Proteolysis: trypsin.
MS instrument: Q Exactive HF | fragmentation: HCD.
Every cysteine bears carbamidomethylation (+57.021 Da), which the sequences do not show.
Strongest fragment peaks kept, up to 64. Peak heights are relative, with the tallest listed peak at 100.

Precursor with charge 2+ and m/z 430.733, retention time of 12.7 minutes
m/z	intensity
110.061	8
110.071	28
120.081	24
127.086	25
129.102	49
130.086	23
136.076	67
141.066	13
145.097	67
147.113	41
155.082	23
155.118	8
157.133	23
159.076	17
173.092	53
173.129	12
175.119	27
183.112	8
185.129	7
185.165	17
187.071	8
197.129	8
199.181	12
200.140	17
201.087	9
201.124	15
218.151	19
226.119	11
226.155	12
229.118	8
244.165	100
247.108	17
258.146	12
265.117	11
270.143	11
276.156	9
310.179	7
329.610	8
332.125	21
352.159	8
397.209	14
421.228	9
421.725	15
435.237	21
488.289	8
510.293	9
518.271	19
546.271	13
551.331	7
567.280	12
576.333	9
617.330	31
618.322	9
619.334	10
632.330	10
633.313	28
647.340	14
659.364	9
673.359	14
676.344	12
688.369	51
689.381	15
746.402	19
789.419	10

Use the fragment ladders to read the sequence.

Since the precursor at m/z 430.733 has charge 2+, its neutral mass is 859.451 Da.

y series, C-terminal end first, starting from the mass of water plus a proton (19.018):
y1 147.113: +128.095 = K
y2 244.165: +97.052 = P
y4 488.289: +244.124 = a gap that may be F + P, or L/I + M (this step gives no order)
y5 617.330: +129.041 = E
y6 688.369: +71.039 = A
y7 789.419: +101.050 = T
Difference between MH+ and the last y ion: 71.04 = A

The steps fix ATAE<244.124>PK, where a mass stands for residues that they leave open.

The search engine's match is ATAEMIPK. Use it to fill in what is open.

244.124 = MI (calculated 244.125)
The whole peptide comes to 859.447 Da, against 859.451 measured.

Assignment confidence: 0.99
What each peak is: 129.102 (y1-H2O+) | 130.086 (y1-NH3+) | 145.097 (a2+) | 147.113 (y1+) | 155.082 (b2-H2O+) | 173.092 (b2+) | 226.119 (b3-H2O+) | 226.155 (y2-H2O+) | 244.165 (y2+) | 332.125 (int. AEM) | 421.725 (prec-H2O++) | 488.289 (y4+) | 617.330 (y5+) | 688.369 (y6+) | 789.419 (y7+)